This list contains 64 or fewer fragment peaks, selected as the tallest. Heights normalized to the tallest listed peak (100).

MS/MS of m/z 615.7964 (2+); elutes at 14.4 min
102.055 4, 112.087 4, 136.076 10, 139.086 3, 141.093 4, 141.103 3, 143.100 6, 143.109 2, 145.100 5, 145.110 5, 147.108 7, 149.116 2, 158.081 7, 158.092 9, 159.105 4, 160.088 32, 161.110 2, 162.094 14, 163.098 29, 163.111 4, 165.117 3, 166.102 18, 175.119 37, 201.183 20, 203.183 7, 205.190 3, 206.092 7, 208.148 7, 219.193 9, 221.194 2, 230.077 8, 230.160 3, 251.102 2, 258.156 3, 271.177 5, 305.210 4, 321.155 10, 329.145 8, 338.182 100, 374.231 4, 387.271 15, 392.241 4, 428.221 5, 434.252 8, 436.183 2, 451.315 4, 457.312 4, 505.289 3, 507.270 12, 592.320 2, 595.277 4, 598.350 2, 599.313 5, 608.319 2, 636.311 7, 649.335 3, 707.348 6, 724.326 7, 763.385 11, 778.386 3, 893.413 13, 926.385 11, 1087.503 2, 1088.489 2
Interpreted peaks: 175.119 y1 +R, 338.182 y2 +Y, 595.277 y5 +AAD, 724.326 y6 +E, 392.241 b1 +(+304.21)-S, 507.270 b2 +D, 636.311 b3 +E, 707.348 b4 +A, 778.386 b5 +A, 893.413 b6 +D, 158.092 y1-NH3, 321.155 y2-NH3, 436.183 y3-NH3, 608.319 a3, 102.055 Imm-E, 112.087 Imm-R-NH3, 136.076 Imm-Y, 305.210 tag ion
Suggested sequence: (+304.21)-SDEAADYR 99%
Mods: an iTRAQ 8-plex tag on the N-terminus; Monoisotopic mass: 1229.5831 Da; Precursor error: -3.9 ppm; Matched intensity: 43%; Bond coverage: 7 of 7; Protein: Lytic transglycosylase catalytic (MAE_31350, B0JL18); Location: 362-369; Species: Microcystis aeruginosa; Stretches of unproven order: none

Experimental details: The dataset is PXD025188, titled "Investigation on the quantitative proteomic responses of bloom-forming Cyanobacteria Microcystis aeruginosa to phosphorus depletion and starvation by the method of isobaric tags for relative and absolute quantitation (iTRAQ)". Sampled organism(s): Microcystis aeruginosa. Sample conditions: strain: FACHB-905; material: cells; medium: BG-11 with varied phosphorus; time: 7 days; mixed conditions: phosphorus 5.4 mg/L (2 replicates), 0.054 mg/L (3 replicates), 0 mg/L (3 replicates); fraction: SCX fraction 7. Protease for the digest: trypsin. Precursors were fragmented using HCD; instrument: Q Exactive HF.